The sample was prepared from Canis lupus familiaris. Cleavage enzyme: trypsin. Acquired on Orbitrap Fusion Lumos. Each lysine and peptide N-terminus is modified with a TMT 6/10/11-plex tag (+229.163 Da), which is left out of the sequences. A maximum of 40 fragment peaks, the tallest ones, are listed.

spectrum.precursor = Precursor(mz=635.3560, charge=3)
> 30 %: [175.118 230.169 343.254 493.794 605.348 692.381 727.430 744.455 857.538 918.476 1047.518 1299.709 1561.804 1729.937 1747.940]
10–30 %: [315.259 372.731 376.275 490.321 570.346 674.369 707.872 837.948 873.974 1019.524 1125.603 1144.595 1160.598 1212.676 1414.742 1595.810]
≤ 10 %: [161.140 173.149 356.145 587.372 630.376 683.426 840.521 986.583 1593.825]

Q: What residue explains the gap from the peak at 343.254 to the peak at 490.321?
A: It works out to 147.067, which fits phenylalanine (F) (residue mass 147.068).

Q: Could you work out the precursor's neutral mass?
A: From (m/z − 1.00728) × 3 we get 1903.046 Da.

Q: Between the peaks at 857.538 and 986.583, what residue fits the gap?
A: They sit 129.045 apart, and that matches glutamate (E) (residue mass 129.043).

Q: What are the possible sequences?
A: IFDSPEELPKDR
Chance of being right: 0.99
Runners-up: -

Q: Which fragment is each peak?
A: 1299.709 is y9; 605.348 is b3; 230.169 is whole tag; 175.118 is y1; 857.538 is y5; 692.381 is b4; 1729.937 is b11; 1047.518 is b7; 1561.804 is y11; 744.455 is y4; 343.254 is b1; 727.430 is y4-NH3; 918.476 is b6; 493.794 is y6++; 372.731 is y4++; 315.259 is a1; 490.321 is b2; 570.346 is internal PKD; 1212.676 is y8; 1414.742 is y10; 1019.524 is a7; 1160.598 is b8; 707.872 is y10++; 674.369 is b4-H2O; 683.426 is internal LPKD; 986.583 is y6; 630.376 is y3-NH3; 356.145 is internal PEE; 840.521 is y5-NH3

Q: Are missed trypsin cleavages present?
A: 1 missed: after K10.

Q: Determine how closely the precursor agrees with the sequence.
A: From the calculated m/z, 635.3558, an error of +0.3 ppm follows.

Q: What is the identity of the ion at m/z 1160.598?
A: Ion b8 is the peak at m/z 1160.598: the first 8 residues (IFDSPEEL), charge 1+.